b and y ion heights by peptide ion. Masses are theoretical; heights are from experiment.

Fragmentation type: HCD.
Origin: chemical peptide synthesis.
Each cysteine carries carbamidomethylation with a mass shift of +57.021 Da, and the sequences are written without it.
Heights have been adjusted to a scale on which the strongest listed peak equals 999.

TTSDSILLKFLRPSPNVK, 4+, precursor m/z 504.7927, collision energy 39
147.113 769 y1
203.103 432 b2
246.181 250 y2
433.603 33 y11+++
455.777 65 y8++
457.277 211 y4
471.298 97 y12+++
492.194 26 b5
508.992 70 y13+++
529.311 477 y9++
538.003 107 y14+++
544.309 32 y5
576.345 108 y15+++
593.359 812 y10++
605.356 84 y16+++
641.362 311 y6
649.901 964 y11++
706.443 999 y12++
762.985 180 y13++
780.443 45 b14++
797.463 134 y7
806.501 263 y14++
864.014 149 y15++
907.530 52 y16++
910.547 205 y8
1057.615 469 y9
1185.710 232 y10
1298.794 102 y11
1411.878 35 y12

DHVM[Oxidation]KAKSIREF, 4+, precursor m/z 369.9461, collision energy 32
166.086 431 y1
226.119 60 y3++
253.093 999 b2
326.177 49 y5++
326.863 39 y8+++
352.162 452 b3
390.224 101 y6++
425.743 128 y7++
451.230 647 y3
489.790 96 y8++
563.308 37 y9++
564.314 245 y4
651.346 472 y5
779.441 73 y6
850.478 86 y7

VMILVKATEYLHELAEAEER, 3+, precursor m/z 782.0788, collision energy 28
175.119 117 y1
231.116 759 b2
304.162 504 y2
344.200 786 b3
457.284 547 b4
504.241 202 y4
542.257 771 y9++
556.353 282 b5
633.284 266 y5
680.331 375 y11++
699.894 364 b12++
704.321 708 y6
764.416 999 b13++
795.376 341 y13++
817.405 632 y7
820.958 352 b14++
830.894 767 y14++
856.476 175 b15++
894.942 990 y15++
944.476 891 y16++
946.448 584 y8
1001.018 798 y17++
1021.037 205 b18++
1057.560 545 y18++
1083.506 237 y9
1148.638 118 b10
1261.722 166 b11

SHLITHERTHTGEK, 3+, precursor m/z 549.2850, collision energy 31
147.113 104 y1
167.092 18 y3++
225.098 661 b2
333.177 55 y3
338.182 214 b3
434.225 47 y4
451.266 20 b4
547.771 58 y9++
598.294 195 y10++
606.815 17 b10++
654.836 368 y11++
672.331 19 y6
689.373 13 b6
711.378 999 y12++
750.371 75 b13++

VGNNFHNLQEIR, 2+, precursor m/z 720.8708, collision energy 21
175.119 728 y1
288.203 492 y2
417.246 217 y3
532.251 323 b5
545.304 308 y4
585.804 192 y9++
642.826 542 y10++
658.388 389 y5
669.310 667 b6
671.337 476 y11++
772.431 842 y6
896.437 217 b8
909.490 999 y7
1024.496 189 b9
1056.558 180 y8
1153.538 340 b10
1266.623 324 b11

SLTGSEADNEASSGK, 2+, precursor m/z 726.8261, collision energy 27
147.113 65 y1
201.123 495 b2
204.134 111 y2
291.166 148 y3
302.171 231 b3
378.198 223 y4
449.235 155 y5
547.733 82 y11++
576.244 70 y12++
578.278 53 y6
626.768 999 y13++
646.304 47 b7
692.321 156 y7
807.348 375 y8
878.385 562 y9
1007.428 337 y10
1094.460 238 y11
1151.481 563 y12
1252.529 505 y13